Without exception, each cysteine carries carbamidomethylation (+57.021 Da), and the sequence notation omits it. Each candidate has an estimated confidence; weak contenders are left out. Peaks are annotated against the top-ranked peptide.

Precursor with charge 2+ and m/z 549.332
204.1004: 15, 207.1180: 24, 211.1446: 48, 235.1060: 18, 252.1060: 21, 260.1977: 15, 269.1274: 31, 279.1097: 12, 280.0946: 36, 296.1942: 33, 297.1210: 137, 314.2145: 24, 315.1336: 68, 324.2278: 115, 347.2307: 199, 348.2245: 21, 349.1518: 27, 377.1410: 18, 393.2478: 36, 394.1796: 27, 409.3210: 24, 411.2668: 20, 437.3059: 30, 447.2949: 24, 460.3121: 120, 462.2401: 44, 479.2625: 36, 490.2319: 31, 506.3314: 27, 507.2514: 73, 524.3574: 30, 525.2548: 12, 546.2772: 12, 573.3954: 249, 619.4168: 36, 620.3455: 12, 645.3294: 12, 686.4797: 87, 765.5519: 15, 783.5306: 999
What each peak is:
211.14 → int PI
260.20 → y2
297.12 → b3-H2O
315.13 → b3
324.23 → int PIL
347.23 → y3
447.29 → y8-H2O²⁺
460.31 → y4
507.25 → b5-H2O
573.40 → y5
620.35 → b6-H2O
686.48 → y6
783.53 → y7
Candidate peptides:
* EGQPILISLK, probability 99%
Chemical formula: C50H88N12O15 | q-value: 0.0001 | Observed mass: 1096.649 Da

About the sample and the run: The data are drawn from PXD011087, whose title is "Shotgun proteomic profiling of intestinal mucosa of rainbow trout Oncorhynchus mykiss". Species sampled: Oncorhynchus mykiss. Experimental condition: material: posterior intestinal mucosa; treatment: Yersinia ruckeri biotype 1 (CSF007-82) bath exposure; time: 3 days post exposure; extract: FASP tryptic digest. Proteolysis: trypsin. Analysis was carried out on TripleTOF 5600.